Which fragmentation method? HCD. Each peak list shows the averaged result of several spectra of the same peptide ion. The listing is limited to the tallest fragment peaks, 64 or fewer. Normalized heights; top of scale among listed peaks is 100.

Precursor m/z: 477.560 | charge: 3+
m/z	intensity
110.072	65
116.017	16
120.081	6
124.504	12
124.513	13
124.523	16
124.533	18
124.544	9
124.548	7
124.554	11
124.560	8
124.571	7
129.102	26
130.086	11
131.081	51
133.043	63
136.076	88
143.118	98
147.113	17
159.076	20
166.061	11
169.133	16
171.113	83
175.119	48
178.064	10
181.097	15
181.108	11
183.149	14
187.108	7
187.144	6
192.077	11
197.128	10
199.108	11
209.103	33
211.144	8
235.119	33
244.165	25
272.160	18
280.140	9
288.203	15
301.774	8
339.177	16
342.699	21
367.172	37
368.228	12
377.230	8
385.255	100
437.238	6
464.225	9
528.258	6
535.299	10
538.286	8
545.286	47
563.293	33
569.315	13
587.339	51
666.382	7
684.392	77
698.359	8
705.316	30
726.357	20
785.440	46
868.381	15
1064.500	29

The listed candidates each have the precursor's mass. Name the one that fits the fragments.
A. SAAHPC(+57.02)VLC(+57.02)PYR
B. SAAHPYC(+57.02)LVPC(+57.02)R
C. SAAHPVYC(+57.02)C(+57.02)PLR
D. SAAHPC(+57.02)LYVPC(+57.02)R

Option: C; peptide: SAAHPVYC(+57.02)C(+57.02)PLR. Matched b and y ion counts: 5 for A, 5 for B, 12 for C and 5 for D.

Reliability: confident, 99%
Annotated peaks:
| m/z | ion |
|---|---|
| 110.072 | Imm-H |
| 131.081 | a2 |
| 133.043 | Imm-C(cam) |
| 136.076 | Imm-Y |
| 159.076 | b2 |
| 175.119 | y1 |
| 280.140 | int. AAH |
| 288.203 | y2 |
| 339.177 | a4 |
| 367.172 | b4 |
| 368.228 | y3-NH3 |
| 385.255 | y3 |
| 464.225 | b5 |
| 528.258 | y4-NH3 |
| 535.299 | a6 |
| 545.286 | y4 |
| 563.293 | b6 |
| 698.359 | a7 |
| 705.316 | y5 |
| 726.357 | b7 |
| 868.381 | y6 |
| 1064.500 | y8 |